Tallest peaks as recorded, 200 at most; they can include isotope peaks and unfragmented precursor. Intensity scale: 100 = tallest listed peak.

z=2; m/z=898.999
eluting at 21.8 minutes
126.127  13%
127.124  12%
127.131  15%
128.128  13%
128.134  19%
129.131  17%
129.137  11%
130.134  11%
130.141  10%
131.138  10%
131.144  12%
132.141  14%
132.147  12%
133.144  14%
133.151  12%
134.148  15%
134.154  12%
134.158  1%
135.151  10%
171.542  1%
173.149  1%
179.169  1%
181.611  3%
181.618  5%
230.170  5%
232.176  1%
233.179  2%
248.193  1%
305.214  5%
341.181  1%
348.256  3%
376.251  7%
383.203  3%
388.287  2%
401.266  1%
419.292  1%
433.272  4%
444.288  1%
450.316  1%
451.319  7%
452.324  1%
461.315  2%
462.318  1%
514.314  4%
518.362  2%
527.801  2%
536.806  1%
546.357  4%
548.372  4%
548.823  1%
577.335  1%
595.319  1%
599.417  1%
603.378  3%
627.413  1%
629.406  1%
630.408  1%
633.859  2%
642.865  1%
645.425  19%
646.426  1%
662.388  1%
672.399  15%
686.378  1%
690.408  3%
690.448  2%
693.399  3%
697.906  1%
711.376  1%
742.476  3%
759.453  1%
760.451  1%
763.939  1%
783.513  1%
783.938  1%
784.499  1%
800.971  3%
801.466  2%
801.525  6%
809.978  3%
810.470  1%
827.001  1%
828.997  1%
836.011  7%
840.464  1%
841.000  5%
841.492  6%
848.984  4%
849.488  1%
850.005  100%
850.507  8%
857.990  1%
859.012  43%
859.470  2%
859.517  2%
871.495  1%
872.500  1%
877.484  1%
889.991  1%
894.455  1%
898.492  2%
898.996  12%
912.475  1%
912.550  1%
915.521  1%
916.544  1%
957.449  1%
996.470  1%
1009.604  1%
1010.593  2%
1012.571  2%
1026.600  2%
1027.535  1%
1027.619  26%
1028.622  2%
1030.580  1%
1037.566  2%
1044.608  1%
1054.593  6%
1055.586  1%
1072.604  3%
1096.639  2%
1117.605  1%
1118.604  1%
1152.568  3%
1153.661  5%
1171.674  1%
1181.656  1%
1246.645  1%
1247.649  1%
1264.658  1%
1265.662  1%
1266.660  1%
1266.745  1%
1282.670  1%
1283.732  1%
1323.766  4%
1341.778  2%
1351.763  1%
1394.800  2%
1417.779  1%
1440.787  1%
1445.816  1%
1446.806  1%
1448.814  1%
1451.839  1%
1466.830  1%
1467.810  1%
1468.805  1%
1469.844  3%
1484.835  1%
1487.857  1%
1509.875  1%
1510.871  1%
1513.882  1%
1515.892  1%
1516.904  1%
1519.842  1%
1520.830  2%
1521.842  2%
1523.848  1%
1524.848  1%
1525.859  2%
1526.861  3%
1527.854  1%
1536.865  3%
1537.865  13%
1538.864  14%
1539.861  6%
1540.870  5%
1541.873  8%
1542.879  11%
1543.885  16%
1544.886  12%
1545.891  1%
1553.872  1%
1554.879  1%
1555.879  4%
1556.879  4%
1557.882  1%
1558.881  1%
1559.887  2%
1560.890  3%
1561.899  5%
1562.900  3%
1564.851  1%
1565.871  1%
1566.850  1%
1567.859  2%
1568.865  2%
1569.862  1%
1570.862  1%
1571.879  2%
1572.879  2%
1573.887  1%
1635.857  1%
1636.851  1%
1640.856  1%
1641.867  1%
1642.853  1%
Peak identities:
mz,ion
451.32,y1+ +K[TMTpro]
548.37,y2+ +P
645.43,y3+ +P
801.53,y4+ +R
1027.62,y6+ +PE
514.31,y6++
711.38,y10++
376.25,b1+ +[TMTpro]-A
433.27,b2+ +G
546.36,b3+ +L
603.38,b4+ +G
996.47,b7+ +S[Phospho]PE
1152.57,b8+ +R
627.41,y3-H2O+
783.51,y4-H2O+
784.50,y4-NH3+
912.55,y5-H2O+
1009.60,y6-H2O+
1010.59,y6-NH3+
1096.64,y7-H3PO4+
548.82,y7-H3PO4++
1153.66,y8-H3PO4+
577.34,y8-H3PO4++
1266.75,y9-H3PO4+
1323.77,y10-H3PO4+
662.39,y10-H3PO4++
672.40,b5-H3PO4+
1054.59,b8-H3PO4+
527.80,b8-H3PO4++
348.26,a1+
518.36,a3+
850.01,prec-H3PO4++
889.99,prec-H2O++
899.00,prec++
383.20,internal-PER
305.21,intact tag
126.13,reporter
127.12,reporter
127.13,reporter
128.13,reporter
128.13,reporter
129.13,reporter
129.14,reporter
130.13,reporter
130.14,reporter
131.14,reporter
131.14,reporter
132.14,reporter
132.15,reporter
133.14,reporter
133.15,reporter
134.15,reporter
134.15,reporter
134.16,reporter
135.15,reporter
452.32,y1+ isotope
646.43,y3+ isotope
850.51,prec-H3PO4++ isotope
1028.62,y6+ isotope
Candidate sequences:
1. [TMTpro]-AGLGS[Phospho]PERPPK[TMTpro], probability 0.99
Modified residues: a TMTpro tag on the N-terminus, phosphorylation on S5 and a TMTpro tag on K11; Elemental formula: C64[13C]14H132N17[15N]4O24P; Calculated mass: 1795.9843 Da; Species: Homo sapiens; Neutral mass: 1795.983 Da; Residues the ladder does not order: P6-E7

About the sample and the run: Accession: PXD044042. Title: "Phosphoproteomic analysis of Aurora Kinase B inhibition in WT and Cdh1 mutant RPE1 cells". Organism: Homo sapiens. Sample conditions: strain: RPE1; material: cells; tmt mix: wild type and Cdh1 mutant, barasertib and untreated. Protein digestion was performed with trypsin. The mass spectrometer used was Orbitrap Eclipse, with HCD as the fragmentation method.